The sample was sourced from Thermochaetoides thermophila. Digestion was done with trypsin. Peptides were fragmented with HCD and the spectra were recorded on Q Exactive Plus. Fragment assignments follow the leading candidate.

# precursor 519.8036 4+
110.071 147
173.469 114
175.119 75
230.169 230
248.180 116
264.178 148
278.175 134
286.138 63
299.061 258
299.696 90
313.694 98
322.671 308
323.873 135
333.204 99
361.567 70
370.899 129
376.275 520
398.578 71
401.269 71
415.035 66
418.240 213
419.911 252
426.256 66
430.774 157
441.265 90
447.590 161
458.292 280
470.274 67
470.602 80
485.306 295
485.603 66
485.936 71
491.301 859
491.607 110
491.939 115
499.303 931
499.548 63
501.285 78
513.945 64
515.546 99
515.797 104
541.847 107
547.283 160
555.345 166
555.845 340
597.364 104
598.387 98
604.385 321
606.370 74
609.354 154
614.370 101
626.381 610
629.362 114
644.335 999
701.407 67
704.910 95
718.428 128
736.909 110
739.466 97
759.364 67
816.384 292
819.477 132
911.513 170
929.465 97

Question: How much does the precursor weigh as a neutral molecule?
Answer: It is 2075.185 Da, since (m/z − 1.00728) × 4 gives that value.

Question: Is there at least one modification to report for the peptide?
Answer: Yes, this peptide has a TMT 6/10/11-plex tag on the N-terminus, a TMT 6/10/11-plex tag on K1, carbamidomethylation on C3, oxidation on M6 and a TMT 6/10/11-plex tag on K11.

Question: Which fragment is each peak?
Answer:
376.28,y1 +K[+229.1629]
491.30,y2 +D
604.39,y3 +I
718.43,y4 +N
819.48,y5 +T
430.77,b3(2+) +[+229.1629]-K[+229.1629]LC[+57.0215]
499.30,b4(2+) +H
333.20,b4(3+)
555.85,b5(2+) +L
370.90,b5(3+)
629.36,b6(2+) +M[+15.9949]
419.91,b6(3+)
736.91,b8(2+) +TN
491.61,b8(3+)
701.41,y4-NH3
515.55,precursor-NH3(4+)
110.07,Imm-H
230.17,cleaved tag
491.94,b8(3+) iso1
515.80,precursor-NH3(4+) iso1

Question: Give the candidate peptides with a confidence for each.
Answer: [+229.1629]-K[+229.1629]LC[+57.0215]HLM[+15.9949]TNIDK[+229.1629]
ID confidence: near certain, 99%

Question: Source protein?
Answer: isopentenyl-diphosphate Delta-isomerase (CTHT_0033420, G0S5S2, Chaetomium thermophilum), residues 62 to 72.

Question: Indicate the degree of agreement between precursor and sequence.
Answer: Calculation gives m/z 519.8033, hence an error of +0.6 ppm.

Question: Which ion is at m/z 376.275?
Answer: Identity of m/z 376.275: y1 - the last residue (K), charge 1+.

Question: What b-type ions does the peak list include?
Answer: b3, b4, b5, b6 and b8.